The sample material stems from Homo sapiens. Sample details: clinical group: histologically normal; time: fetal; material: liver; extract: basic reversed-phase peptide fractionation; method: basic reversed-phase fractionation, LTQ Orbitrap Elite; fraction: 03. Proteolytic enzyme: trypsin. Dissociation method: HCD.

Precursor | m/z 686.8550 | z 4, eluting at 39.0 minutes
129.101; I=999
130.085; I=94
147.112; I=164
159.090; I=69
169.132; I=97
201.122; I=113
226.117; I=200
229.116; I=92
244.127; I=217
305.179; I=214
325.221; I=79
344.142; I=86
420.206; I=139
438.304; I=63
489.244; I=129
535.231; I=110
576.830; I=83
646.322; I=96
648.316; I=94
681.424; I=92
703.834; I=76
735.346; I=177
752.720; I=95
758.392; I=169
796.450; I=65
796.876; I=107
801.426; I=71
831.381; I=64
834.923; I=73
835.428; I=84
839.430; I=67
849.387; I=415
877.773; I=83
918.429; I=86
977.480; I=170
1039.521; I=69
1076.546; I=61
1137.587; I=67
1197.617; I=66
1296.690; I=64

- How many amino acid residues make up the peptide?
  It contains 25 residues.

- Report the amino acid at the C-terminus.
  Lysine (K).

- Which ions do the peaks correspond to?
  y1 at 147.112 | y3 at 305.179 | y4 at 420.206 | y5 at 535.231 | y6 at 648.316 | y7 at 735.346 | y8 at 849.387 | y9 at 977.480 | y9(2+) at 489.244 | y10 at 1076.546 | y13(2+) at 646.322 | y14(2+) at 703.834 | y15(2+) at 796.876 | y17(2+) at 918.429 | y21(3+) at 758.392 | y23(3+) at 839.430 | y24(3+) at 877.773 | b2 at 229.116 | b3 at 344.142 | b7 at 796.450 | b10(2+) at 576.830 | b15(2+) at 834.923 | y1-18 at 129.101 | y1-17 at 130.085 | y8-18 at 831.381 | a2 at 201.122 | internal-DK at 244.127 | internal-KPV at 325.221 | internal-PVKI at 438.304 | internal-PVKIDK at 681.424 | W immonium at 159.090 | b15(2+) 13C at 835.428

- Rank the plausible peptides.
  IDDKPVKIDKWDGSAVKNSLDDSAK
Match confidence: very strong, 99%